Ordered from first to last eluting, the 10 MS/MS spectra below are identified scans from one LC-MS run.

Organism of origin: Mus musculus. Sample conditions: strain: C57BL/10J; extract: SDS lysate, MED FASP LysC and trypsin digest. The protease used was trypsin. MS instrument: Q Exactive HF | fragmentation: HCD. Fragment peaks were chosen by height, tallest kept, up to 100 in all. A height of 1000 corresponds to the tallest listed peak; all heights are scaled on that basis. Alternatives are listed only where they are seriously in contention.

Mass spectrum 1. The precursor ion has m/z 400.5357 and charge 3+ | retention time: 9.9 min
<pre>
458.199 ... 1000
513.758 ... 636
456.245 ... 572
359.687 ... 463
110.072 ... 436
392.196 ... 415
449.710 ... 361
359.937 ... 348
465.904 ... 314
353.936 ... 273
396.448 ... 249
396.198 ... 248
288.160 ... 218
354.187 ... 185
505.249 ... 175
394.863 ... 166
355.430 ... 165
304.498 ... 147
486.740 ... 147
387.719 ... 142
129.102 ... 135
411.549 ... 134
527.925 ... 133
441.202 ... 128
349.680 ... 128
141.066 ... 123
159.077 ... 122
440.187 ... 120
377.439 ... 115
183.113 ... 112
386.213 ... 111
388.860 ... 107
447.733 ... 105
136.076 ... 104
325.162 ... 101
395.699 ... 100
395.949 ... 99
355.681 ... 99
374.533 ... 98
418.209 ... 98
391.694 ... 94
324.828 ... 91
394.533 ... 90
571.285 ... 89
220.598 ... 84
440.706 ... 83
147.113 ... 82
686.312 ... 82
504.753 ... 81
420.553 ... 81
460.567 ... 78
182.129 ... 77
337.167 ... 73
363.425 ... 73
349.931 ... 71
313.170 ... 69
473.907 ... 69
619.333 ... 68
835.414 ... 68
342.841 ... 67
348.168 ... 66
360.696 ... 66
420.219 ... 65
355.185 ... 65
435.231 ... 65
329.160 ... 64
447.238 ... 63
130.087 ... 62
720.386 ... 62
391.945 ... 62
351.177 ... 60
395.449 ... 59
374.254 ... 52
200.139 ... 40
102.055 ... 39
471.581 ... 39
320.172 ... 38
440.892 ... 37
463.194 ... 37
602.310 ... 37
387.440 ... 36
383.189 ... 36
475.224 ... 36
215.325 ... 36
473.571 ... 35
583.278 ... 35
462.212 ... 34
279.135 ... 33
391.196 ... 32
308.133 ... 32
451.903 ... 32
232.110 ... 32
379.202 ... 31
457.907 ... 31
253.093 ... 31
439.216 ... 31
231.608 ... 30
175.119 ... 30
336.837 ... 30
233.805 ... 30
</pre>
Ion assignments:
- y1 +K, 147.11
- y3 +RA, 374.25
- y5 +NM, 619.33
- y6 +T, 720.39
- y6^2, 360.70
- y7 +D, 835.41
- y7^2, 418.21
- y8^2 +H, 486.74
- y8^3, 324.83
- y1-H2O, 129.10
- y1-NH3, 130.09
- y5-NH3, 602.31
- b3-NH3, 348.17
- b4-H2O, 462.21
- b4-NH3, 463.19
- b4-H2O^2, 231.61
- a2, 200.14
- p-H2O^3, 394.53
- p-NH3^3, 394.86
- immonium H, 110.07
- y8^3 M+1, 325.16
Assignment: QVHDTNMRAK
Confidence: 0.90
Modified residues: none | Chemical formula: C48H82N18O16S | Calculated mass: 1198.5877 Da | Bonds covered: 6 of 9 | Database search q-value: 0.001

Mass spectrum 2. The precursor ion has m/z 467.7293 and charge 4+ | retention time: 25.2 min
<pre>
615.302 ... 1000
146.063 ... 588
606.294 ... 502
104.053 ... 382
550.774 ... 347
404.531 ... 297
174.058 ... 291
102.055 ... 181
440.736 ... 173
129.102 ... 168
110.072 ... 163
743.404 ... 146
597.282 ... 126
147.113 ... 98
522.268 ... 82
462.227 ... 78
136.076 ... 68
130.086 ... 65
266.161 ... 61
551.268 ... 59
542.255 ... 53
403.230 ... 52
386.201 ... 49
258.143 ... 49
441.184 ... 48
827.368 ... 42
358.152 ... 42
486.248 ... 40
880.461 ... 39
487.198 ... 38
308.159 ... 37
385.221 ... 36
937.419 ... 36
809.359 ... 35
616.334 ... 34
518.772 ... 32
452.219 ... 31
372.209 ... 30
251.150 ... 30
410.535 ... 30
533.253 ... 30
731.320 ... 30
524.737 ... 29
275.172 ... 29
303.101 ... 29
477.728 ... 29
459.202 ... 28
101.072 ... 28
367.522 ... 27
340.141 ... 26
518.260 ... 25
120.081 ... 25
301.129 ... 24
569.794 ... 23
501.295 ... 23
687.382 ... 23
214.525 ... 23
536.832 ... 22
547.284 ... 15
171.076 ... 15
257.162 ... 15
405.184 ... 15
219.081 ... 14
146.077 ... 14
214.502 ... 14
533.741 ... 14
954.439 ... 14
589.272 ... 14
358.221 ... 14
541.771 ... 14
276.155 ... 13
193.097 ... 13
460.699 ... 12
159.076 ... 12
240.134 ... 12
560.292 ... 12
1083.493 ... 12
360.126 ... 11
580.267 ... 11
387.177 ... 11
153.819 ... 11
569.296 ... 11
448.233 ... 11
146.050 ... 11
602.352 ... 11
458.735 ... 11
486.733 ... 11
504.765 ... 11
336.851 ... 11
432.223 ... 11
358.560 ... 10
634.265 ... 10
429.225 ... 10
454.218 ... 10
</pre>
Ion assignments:
- y1 +K, 147.11
- y2 +E, 276.16
- y5 +NED, 634.27
- y6 +P, 731.32
- b2 +HL, 251.15
- b7^2, 462.23
- b8^2 +L, 518.77
- b9^2 +T, 569.30
- y1-H2O, 129.10
- y1-NH3, 130.09
- y2-H2O, 258.14
- b9-H2O^2, 560.29
- immonium E, 102.06
- immonium H, 110.07
- immonium Y, 136.08
Assignment: HLYSRHELTPNEDEK
Confidence: 0.90
Modified residues: none | Chemical formula: C80H122N24O28 | Calculated mass: 1866.8860 Da | Bonds covered: 7 of 14 | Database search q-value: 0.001

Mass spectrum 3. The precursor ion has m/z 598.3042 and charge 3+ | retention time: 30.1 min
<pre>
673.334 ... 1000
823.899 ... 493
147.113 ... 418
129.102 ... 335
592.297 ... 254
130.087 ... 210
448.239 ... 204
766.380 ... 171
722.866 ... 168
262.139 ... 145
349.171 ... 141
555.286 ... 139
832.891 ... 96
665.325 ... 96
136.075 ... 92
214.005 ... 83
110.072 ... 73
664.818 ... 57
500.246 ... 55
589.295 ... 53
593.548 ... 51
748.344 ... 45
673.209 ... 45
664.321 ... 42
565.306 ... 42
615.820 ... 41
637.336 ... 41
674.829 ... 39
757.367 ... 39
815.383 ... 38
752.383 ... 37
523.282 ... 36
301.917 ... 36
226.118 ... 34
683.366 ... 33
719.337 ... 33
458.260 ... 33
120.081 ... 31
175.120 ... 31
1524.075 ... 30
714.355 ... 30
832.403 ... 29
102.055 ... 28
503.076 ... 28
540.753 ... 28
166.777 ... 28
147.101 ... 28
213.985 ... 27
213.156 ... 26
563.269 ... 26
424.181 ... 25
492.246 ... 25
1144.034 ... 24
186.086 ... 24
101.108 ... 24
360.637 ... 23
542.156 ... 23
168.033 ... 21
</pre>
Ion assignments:
- y1 +K, 147.11
- y2 +D, 262.14
- y3 +S, 349.17
- y4 +V, 448.24
- y5 +D, 563.27
- y7 +GQ, 748.34
- y14^3, 555.29
- b8^2, 523.28
- b10^2 +GQ, 615.82
- b11^2 +D, 673.33
- b12^2 +V, 722.87
- b13^2 +S, 766.38
- b14^2 +D, 823.90
- y1-H2O, 129.10
- y1-NH3, 130.09
- b11-H2O^2, 664.32
- b11-NH3^2, 664.82
- b12-NH3^2, 714.36
- b13-H2O^2, 757.37
- b14-NH3^2, 815.38
- a1, 102.06
- p-H2O^3, 592.30
- internal-QG, 186.09
- immonium K, 101.11
- immonium F, 120.08
Assignment: ERQRLFSQGQDVSDK
Confidence: 0.90
Modified residues: none | Chemical formula: C74H121N25O27 | Calculated mass: 1791.8864 Da | Bonds covered: 7 of 14 | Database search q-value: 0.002

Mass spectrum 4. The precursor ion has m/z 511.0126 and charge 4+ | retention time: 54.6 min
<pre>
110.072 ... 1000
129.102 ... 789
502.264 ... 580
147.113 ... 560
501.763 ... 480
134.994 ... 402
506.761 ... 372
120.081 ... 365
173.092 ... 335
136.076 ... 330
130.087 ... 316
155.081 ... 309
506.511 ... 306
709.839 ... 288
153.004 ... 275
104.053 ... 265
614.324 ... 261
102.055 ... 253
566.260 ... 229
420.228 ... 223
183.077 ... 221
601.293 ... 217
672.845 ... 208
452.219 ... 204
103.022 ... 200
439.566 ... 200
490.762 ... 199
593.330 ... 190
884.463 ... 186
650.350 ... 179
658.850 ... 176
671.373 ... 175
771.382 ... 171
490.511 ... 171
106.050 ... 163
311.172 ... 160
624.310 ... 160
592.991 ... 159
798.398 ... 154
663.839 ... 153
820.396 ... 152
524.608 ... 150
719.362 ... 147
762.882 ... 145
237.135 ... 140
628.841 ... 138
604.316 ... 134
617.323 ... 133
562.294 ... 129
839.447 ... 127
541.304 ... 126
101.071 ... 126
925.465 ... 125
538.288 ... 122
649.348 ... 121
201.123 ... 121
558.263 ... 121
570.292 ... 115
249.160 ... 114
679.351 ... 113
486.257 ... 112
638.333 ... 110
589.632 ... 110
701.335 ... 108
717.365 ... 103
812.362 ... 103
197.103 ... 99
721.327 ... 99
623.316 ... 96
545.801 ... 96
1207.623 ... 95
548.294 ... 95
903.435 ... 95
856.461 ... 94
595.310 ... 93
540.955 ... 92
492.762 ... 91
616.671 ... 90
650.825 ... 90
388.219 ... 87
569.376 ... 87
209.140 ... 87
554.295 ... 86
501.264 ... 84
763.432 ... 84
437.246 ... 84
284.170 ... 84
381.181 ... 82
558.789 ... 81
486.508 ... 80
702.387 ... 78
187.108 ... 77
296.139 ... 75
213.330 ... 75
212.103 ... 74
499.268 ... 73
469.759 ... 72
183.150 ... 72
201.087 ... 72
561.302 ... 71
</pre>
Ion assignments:
- y1 +K, 147.11
- y3 +SM[+15.9949], 381.18
- y4 +A, 452.22
- y5 +N, 566.26
- y6 +L, 679.35
- y8 +SH, 903.44
- y9^2 +V, 501.76
- y10^2 +H, 570.29
- y14^3, 562.29
- y15^3 +V, 595.31
- y16^3 +G, 614.32
- b2 +EA, 201.09
- b15^3, 554.30
- y1-H2O, 129.10
- y1-NH3, 130.09
- y4-CH4SO, 388.22
- y5-CH4SO, 502.26
- y7-H2O, 798.40
- y9-CH4SO^2, 469.76
- y10-CH4SO^2, 538.29
- b2-H2O, 183.08
- b6-H2O, 624.31
- b7-H2O, 771.38
- b8-H2O, 884.46
- b11-H2O, 1207.62
- b11-H2O^2, 604.32
- b12-H2O^2, 672.85
- a1, 102.06
- a2, 173.09
- p-H2O^4, 506.51
- p-NH3^4, 506.76
- immonium M, 104.05
- immonium H, 110.07
- immonium F, 120.08
Assignment: EAGVERFIHVSHLNASM[+15.9949]K
Confidence: 0.99
Modified residues: oxidation on M17 | Chemical formula: C88H141N27O27S | Calculated mass: 2040.0211 Da | Bonds covered: 11 of 17 | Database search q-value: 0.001

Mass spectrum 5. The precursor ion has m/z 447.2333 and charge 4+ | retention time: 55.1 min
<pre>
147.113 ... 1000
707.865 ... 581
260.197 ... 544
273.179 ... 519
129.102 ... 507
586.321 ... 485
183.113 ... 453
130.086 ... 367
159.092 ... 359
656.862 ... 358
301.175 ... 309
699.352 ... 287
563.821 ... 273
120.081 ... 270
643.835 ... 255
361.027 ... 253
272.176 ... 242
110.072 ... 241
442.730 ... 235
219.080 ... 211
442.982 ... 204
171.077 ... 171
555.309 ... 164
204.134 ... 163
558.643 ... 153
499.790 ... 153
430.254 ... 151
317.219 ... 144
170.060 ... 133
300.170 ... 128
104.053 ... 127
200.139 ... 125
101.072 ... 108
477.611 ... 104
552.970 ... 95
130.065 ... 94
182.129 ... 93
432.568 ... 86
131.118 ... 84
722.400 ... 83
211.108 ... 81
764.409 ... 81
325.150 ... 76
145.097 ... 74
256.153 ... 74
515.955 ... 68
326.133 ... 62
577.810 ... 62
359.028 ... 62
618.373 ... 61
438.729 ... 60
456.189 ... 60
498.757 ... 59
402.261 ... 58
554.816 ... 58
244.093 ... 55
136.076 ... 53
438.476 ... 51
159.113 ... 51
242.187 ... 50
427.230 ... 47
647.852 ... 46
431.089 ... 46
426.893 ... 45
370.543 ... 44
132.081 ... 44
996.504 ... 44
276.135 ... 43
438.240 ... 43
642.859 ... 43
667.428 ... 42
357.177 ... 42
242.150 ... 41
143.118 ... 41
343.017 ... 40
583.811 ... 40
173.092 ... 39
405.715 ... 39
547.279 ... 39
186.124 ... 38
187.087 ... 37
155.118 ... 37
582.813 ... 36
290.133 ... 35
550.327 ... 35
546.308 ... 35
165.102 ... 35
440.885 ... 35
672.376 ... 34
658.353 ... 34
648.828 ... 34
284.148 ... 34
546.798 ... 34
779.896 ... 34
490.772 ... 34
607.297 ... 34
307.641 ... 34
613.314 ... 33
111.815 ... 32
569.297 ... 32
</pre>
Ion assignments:
- y1 +K, 147.11
- y2 +G, 204.13
- y3 +L, 317.22
- y3^2, 159.11
- y9^2, 499.79
- y10^2 +Q, 563.82
- y11^2 +W, 656.86
- y11^3, 438.24
- y13^2 +DM, 779.90
- b14^3, 547.28
- y1-H2O, 129.10
- y1-NH3, 130.09
- y2-H2O, 186.12
- y10-H2O^2, 554.82
- y10-NH3^2, 555.31
- y11-H2O^2, 647.85
- b2-NH3, 211.11
- b3-H2O, 325.15
- b3-NH3, 326.13
- b4-H2O, 456.19
- b10-H2O^2, 607.30
- a1, 101.07
- a2, 200.14
- p-H2O^4, 442.73
- p-NH3^4, 442.98
- immonium M, 104.05
- immonium H, 110.07
- immonium W, 159.09
Assignment: QVDMWQTRVSTHLGK
Confidence: 0.99
Modified residues: none | Chemical formula: C77H124N24O23S | Calculated mass: 1784.8992 Da | Bonds covered: 7 of 14 | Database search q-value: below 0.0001

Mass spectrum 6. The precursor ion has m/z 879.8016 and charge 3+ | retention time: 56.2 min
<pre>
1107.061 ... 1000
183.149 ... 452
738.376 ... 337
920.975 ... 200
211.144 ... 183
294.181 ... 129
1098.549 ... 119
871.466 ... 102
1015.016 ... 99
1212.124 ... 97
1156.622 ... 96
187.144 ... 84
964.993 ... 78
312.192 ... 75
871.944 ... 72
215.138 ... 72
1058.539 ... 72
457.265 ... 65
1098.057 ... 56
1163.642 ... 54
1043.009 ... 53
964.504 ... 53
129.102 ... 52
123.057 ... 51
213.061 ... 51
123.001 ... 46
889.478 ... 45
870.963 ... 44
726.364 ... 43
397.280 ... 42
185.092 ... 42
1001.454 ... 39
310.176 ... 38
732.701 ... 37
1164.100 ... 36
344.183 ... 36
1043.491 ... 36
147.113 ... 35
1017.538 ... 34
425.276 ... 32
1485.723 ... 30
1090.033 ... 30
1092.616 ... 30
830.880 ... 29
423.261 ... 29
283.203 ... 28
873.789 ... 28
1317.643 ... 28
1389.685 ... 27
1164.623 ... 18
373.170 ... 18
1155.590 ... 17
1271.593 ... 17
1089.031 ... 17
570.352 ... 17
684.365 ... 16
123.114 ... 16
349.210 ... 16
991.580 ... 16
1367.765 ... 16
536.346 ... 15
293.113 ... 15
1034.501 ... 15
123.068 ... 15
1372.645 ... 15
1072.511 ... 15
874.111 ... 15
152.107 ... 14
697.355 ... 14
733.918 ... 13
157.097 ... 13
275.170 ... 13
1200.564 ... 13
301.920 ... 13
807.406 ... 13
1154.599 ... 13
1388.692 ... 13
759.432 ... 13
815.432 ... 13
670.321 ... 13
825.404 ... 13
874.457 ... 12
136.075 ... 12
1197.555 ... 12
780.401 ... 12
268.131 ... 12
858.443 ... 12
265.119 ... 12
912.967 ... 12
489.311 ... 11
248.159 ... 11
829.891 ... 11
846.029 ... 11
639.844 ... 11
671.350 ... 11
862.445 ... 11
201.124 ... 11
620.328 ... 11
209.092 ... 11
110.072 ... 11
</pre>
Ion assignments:
- y1 +K, 147.11
- y4 +VSR, 489.31
- y8, 889.48
- y9 +Q, 1017.54
- y10 +H, 1154.60
- y11 +Y, 1317.64
- y12 +A, 1388.69
- y14^2 +LQ, 815.43
- y16^2 +PN, 920.98
- y17^2 +S, 964.50
- y18^2 +T, 1015.02
- y19^2 +S, 1058.54
- y20^2 +P, 1107.06
- y22^2 +PI, 1212.12
- b2 +LT, 215.14
- b3 +P, 312.19
- b4 +I, 425.28
- y1-H2O, 129.10
- y8-H2O, 871.47
- y20-H2O^2, 1098.06
- y20-NH3^2, 1098.55
- b3-H2O, 294.18
- a2, 187.14
- a4, 397.28
- p-H2O^3, 873.79
- p-NH3^3, 874.11
- internal-PS-CO, 157.10
- internal-PI-CO, 183.15
- internal-PS, 185.09
- internal-PI, 211.14
- internal-PSTS, 373.17
- immonium H, 110.07
- immonium Y, 136.08
Assignment: LTPIPSTSPNLQAYHQGNTQVSRK
Confidence: 0.99
Modified residues: none | Chemical formula: C114H185N35O37 | Calculated mass: 2636.3671 Da | Bonds covered: 15 of 23 | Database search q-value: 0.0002
Apparently also in the isolation window: TWQRWQDAQATLQK, charge 2, m/z 880.45; its peaks: y2 275.17, y7 759.43, y8 874.46, b7 1001.45, b10 1271.59, b11 1372.65, b12 1485.72

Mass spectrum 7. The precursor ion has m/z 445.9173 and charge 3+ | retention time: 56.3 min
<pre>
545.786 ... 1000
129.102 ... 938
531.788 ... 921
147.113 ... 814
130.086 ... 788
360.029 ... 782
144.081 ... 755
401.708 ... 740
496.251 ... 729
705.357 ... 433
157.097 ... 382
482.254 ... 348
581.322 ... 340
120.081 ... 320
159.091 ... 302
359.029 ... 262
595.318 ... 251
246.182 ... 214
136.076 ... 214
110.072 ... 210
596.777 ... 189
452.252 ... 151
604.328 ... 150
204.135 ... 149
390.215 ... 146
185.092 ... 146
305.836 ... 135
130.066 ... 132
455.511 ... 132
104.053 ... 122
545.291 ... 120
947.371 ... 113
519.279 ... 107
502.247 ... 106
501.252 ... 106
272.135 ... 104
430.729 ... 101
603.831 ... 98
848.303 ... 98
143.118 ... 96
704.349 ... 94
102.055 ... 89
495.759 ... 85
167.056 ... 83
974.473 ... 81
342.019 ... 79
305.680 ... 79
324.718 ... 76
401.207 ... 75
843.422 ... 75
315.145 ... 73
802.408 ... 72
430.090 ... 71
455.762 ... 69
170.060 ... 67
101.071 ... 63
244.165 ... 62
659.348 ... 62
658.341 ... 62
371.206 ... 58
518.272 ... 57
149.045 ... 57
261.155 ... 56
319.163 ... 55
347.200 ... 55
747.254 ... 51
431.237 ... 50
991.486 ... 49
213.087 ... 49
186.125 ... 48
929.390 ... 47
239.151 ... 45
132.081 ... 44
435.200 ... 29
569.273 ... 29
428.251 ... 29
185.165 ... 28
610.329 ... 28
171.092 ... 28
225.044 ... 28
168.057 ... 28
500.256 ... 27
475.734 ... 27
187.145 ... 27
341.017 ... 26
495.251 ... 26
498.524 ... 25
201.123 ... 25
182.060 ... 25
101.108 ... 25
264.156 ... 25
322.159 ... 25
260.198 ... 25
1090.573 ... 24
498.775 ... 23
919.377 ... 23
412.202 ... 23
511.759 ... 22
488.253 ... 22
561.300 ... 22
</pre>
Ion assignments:
- y1 +K, 147.11
- y2 +V, 246.18
- b3 +VRD, 371.21
- b4^2 +R, 264.16
- b6^2 +FW, 430.73
- b7 +M, 991.49
- b7^2, 496.25
- b8 +V, 1090.57
- b8^2, 545.79
- b9^2 +V, 595.32
- y1-H2O, 129.10
- y1-NH3, 130.09
- y8-H2O^2, 531.79
- y9-NH3^2, 610.33
- b2-NH3, 239.15
- b2-NH3^2, 120.08
- b6-NH3, 843.42
- b7-NH3, 974.47
- immonium K, 101.11
- immonium M, 104.05
- immonium W, 159.09
Assignment: VRDRFWMVVK
Confidence: 0.99
Modified residues: none | Chemical formula: C62H98N18O13S | Calculated mass: 1334.7281 Da | Bonds covered: 6 of 9 | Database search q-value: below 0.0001

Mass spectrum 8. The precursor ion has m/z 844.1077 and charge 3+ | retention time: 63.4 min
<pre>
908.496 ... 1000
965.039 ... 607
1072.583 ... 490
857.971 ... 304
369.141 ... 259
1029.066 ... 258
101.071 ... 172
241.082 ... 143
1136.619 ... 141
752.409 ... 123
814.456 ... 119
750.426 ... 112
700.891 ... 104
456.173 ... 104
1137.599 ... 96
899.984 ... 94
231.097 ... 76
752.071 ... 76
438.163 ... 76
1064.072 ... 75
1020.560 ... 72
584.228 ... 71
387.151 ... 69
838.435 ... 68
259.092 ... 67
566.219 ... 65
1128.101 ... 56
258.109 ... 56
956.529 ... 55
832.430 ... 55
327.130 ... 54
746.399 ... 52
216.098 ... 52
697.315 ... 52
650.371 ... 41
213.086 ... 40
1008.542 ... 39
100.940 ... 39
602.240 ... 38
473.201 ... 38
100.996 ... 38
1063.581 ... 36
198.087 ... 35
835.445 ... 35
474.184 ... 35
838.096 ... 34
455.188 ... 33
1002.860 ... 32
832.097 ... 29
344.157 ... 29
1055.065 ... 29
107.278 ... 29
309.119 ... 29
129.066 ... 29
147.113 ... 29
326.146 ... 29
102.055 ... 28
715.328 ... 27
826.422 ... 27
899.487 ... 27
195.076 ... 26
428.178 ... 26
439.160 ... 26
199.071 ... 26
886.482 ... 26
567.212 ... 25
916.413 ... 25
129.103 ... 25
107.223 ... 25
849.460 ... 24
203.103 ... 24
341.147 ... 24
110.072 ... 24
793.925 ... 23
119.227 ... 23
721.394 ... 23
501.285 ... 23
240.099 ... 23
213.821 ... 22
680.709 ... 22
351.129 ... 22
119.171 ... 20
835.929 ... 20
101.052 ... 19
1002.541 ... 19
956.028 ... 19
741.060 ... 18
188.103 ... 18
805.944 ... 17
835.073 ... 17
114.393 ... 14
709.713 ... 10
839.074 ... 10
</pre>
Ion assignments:
- y1 +K, 147.11
- y8^2, 501.29
- y11^2 +GQI, 650.37
- y12^2 +T, 700.89
- y13^2 +V, 750.43
- y14^2 +Q, 814.46
- y15^2 +S, 857.97
- y16^2 +T, 908.50
- y17^2 +I, 965.04
- y18^2 +Q, 1029.07
- y19^2 +S, 1072.58
- y20^2 +Q, 1136.62
- b2 +EE, 259.09
- b3 +Q, 387.15
- b4 +S, 474.18
- b5 +Q, 602.24
- b6 +I, 715.33
- y1-H2O, 129.10
- y14-NH3^2, 805.94
- y15-NH3^2, 849.46
- y16-H2O^2, 899.49
- y16-NH3^2, 899.98
- y17-H2O^2, 956.03
- y17-NH3^2, 956.53
- y18-NH3^2, 1020.56
- y19-H2O^2, 1063.58
- y19-NH3^2, 1064.07
- y20-NH3^2, 1128.10
- b2-H2O, 241.08
- b3-H2O, 369.14
- b4-H2O, 456.17
- b5-H2O, 584.23
- b6-H2O, 697.32
- a1, 102.06
- a2, 231.10
- p-H2O^3, 838.10
- p-NH3^3, 838.44
- internal-QS-CO, 188.10
- internal-QS-H2O, 198.09
- internal-QS, 216.10
- internal-EQ-H2O, 240.10
- internal-EQ, 258.11
- internal-QSQ-H2O, 326.15
- internal-QSQ, 344.16
- internal-EQSQ, 473.20
- immonium Q, 101.07
Assignment: EEQSQITSQVTGQIGWRREGIK
Confidence: 0.99
Modified residues: none | Chemical formula: C107H176N34O37 | Calculated mass: 2529.2936 Da | Bonds covered: 12 of 21 | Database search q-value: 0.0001

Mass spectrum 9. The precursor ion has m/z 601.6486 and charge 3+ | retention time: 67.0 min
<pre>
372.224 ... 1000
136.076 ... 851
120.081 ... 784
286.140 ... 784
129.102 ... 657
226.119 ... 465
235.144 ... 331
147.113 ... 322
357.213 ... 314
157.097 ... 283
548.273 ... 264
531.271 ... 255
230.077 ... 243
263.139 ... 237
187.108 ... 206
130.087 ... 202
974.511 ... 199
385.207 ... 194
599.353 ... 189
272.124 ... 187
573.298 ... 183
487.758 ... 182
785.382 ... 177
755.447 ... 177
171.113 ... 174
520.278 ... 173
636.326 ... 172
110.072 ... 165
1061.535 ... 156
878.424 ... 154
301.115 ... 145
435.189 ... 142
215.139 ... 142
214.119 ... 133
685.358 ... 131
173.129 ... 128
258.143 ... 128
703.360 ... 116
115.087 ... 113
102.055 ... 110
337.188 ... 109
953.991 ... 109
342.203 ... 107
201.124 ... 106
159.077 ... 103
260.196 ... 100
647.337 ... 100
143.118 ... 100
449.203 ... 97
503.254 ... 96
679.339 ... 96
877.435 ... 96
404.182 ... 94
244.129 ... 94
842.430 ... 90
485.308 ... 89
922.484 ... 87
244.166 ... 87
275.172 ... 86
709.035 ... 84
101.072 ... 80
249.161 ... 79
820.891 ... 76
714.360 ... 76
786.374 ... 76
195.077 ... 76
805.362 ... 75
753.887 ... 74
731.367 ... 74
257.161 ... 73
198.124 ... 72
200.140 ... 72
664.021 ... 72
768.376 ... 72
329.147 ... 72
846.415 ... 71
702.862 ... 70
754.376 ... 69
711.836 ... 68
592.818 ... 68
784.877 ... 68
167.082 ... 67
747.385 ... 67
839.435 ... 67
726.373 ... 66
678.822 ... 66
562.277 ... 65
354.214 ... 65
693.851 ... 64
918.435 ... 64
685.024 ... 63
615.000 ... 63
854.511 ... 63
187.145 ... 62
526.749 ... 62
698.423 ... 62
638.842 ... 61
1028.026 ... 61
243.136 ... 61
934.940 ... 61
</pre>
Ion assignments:
- y1 +K, 147.11
- y2 +P, 244.17
- y9, 974.51
- y9^2, 487.76
- y10 +S, 1061.54
- y10^2, 531.27
- y13^2 +ETI, 702.86
- b2 +GV, 157.10
- b3 +E, 286.14
- y1-NH3, 130.09
- y13-H2O^2, 693.85
- a2, 129.10
- a3, 258.14
- internal-GDG, 230.08
- internal-VEI, 342.20
- immonium E, 102.06
- immonium F, 120.08
- y13^2 M+1, 703.36
Assignment: GVEIETISPGDGRTFPK
Confidence: 0.99
Modified residues: none | Chemical formula: C79H127N21O27 | Calculated mass: 1801.9210 Da | Bonds covered: 7 of 16 | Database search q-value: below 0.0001
Apparently also in the isolation window: LGDVYVNDAFGTAHRAHSSM[+15.9949]VGVNLPQK, charge 5, m/z 600.70; its peaks: b2 171.11, y2 275.17, y3 372.22, b4 385.21, y4 485.31, b5 548.27, y5 599.35, b6 647.34, y6 698.42, y8 854.51

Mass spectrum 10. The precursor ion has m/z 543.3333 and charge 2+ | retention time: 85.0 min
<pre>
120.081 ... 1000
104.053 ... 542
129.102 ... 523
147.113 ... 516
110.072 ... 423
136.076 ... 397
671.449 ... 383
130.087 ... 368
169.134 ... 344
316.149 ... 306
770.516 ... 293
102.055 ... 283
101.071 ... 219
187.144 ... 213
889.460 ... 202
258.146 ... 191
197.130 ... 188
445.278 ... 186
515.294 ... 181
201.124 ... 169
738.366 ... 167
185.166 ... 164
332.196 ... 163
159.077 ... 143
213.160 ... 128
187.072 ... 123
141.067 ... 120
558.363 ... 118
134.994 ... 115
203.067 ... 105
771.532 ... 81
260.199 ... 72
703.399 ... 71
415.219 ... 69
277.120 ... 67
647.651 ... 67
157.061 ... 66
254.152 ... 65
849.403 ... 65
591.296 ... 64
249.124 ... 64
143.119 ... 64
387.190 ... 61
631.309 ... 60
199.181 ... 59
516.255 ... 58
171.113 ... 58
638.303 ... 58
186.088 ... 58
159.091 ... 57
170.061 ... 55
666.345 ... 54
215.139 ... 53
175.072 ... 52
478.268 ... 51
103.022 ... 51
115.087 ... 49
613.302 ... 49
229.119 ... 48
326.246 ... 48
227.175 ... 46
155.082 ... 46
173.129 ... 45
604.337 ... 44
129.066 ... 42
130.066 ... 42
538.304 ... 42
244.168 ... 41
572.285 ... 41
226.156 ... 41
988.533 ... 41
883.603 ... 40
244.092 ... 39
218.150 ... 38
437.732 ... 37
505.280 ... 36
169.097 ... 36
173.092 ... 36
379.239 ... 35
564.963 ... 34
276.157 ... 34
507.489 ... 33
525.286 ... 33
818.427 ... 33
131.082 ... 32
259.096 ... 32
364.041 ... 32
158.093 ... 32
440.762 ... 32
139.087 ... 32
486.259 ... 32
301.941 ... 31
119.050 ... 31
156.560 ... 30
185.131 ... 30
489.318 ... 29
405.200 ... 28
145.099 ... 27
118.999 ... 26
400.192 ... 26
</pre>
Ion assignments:
- y1 +K, 147.11
- y3 +GQ, 332.20
- y4 +L, 445.28
- y5 +L, 558.36
- y6 +L, 671.45
- y7 +V, 770.52
- y8 +I, 883.60
- b2 +SD, 203.07
- b3 +I, 316.15
- b4 +V, 415.22
- y1-H2O, 129.10
- y1-NH3, 130.09
- y2-NH3, 258.15
- a2, 175.07
- internal-IVL, 326.25
- immonium Q, 101.07
Assignment: SDIVLLLGQK
Confidence: 0.99
Modified residues: none | Chemical formula: C49H88N12O15 | Calculated mass: 1084.6492 Da | Bonds covered: 7 of 9 | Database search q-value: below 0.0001
Apparently also in the isolation window: FETPGVMQFSVEEK, charge 3, m/z 543.26; its peaks: y2 276.16, b2 277.12, y3 405.20, y5 591.30, b6 631.31, y6 738.37